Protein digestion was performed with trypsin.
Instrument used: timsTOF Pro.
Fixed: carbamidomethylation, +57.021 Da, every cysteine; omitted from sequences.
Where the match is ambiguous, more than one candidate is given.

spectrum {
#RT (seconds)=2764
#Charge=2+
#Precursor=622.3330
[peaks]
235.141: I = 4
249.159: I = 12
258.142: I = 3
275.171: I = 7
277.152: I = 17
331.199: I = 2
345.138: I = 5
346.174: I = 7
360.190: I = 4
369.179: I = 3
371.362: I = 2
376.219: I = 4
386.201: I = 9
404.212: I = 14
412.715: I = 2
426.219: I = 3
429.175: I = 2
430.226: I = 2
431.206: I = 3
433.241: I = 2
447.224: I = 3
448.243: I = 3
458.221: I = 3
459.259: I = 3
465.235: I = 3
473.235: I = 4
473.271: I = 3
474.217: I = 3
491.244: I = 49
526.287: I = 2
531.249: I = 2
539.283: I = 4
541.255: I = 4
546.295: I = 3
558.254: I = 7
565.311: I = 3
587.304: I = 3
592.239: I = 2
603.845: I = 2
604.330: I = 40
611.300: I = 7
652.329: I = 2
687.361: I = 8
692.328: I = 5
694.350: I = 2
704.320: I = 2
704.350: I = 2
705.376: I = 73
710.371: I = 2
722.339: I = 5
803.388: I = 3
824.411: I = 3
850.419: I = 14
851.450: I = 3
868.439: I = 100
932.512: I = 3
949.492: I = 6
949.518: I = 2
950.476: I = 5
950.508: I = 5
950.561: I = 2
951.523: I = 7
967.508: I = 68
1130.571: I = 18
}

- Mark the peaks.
  y2 +QK (275.171), y3 +E (404.212), y4 +S (491.244), y5 +L (604.330), y6 +T (705.376), y7 +Y (868.439), y8 +V (967.508), y9 +Y (1130.571), b2 +LY (277.152), b3 +V (376.219), b4 +Y (539.283), y2-NH3 (258.142), y3-H2O (386.201), y4-H2O (473.235), y4-NH3 (474.217), y5-NH3 (587.304), y6-H2O (687.361), y7-H2O (850.419), y8-H2O (949.492), y8-NH3 (950.476), a2 (249.159), int. SEQ (345.138), int. LSEQ (458.221), int. YTLS (465.235)

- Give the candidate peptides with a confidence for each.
  LYVYTLSEQK, 0.99

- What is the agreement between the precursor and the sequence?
  Since the calculated m/z is 622.3321, the error works out to +1.5 ppm.

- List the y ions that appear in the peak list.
  y2, y3, y4, y5, y6, y7, y8 and y9.

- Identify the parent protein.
  Zmp:0000001082 (A0A8C1UCY4, Cyprinus carpio), residues 437 to 446; number of other genes with the same peptide: 3.